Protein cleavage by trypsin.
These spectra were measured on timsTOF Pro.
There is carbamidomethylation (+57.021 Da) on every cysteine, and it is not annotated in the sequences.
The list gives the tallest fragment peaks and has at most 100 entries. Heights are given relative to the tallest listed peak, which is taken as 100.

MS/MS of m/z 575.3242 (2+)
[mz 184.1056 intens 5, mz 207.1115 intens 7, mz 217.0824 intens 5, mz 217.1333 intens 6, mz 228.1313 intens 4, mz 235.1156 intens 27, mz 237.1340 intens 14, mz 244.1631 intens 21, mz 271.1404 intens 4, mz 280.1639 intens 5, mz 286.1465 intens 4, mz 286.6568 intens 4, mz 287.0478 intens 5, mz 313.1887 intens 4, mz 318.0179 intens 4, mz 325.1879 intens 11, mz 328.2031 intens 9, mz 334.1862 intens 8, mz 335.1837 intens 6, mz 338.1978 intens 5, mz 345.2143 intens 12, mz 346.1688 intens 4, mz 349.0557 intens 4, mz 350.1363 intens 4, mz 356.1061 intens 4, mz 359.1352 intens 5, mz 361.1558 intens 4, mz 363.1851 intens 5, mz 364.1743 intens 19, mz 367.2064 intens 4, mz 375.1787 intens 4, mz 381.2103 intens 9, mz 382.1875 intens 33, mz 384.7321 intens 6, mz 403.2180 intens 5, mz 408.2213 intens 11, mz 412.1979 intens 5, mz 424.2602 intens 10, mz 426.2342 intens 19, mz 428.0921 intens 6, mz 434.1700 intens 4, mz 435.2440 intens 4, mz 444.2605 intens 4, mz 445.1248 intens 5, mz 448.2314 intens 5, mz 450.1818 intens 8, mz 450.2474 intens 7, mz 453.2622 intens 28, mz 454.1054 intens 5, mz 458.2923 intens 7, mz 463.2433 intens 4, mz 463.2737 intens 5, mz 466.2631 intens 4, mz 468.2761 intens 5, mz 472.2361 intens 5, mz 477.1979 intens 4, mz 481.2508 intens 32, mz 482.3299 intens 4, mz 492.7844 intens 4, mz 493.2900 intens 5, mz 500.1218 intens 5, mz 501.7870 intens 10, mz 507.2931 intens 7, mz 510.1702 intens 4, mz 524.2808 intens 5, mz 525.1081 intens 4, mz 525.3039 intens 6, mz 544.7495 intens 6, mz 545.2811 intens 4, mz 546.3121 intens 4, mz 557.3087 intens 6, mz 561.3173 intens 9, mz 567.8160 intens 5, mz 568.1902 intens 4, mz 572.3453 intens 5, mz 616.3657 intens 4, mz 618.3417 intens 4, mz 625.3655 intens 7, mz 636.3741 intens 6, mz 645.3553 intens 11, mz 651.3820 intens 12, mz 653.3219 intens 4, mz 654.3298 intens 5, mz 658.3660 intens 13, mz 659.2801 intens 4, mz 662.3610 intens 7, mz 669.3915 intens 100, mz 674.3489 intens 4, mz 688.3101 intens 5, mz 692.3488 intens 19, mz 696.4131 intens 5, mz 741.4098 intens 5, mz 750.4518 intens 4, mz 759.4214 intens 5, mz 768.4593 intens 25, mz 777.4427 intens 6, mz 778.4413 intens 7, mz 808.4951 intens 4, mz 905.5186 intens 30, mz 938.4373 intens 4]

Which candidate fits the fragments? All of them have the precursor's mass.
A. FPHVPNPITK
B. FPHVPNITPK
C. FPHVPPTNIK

B (FPHVPNITPK).

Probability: 0.99
Identified fragments: [(217.1333, "a2"), (228.1313, "int NI"), (237.1340, "int HV"), (244.1631, "y2"), (325.1879, "int PNI"), (334.1862, "int PHV"), (345.2143, "y3"), (364.1743, "b3-H2O"), (382.1875, "b3"), (384.7321, "y7²⁺"), (403.2180, "b7²⁺"), (426.2342, "int PNIT"), (444.2605, "y8-H2O²⁺"), (448.2314, "int HVPN"), (453.2622, "y8²⁺"), (458.2923, "y4"), (463.2433, "b4-H2O"), (481.2508, "b4"), (492.7844, "y9-H2O²⁺"), (493.2900, "y9-H2O²⁺+i"), (501.7870, "y9²⁺"), (545.2811, "int PHVPN"), (572.3453, "y5"), (651.3820, "y6-H2O"), (658.3660, "int PHVPNI"), (669.3915, "y6"), (674.3489, "b6-H2O"), (692.3488, "b6"), (750.4518, "y7-H2O"), (768.4593, "y7"), (905.5186, "y8")]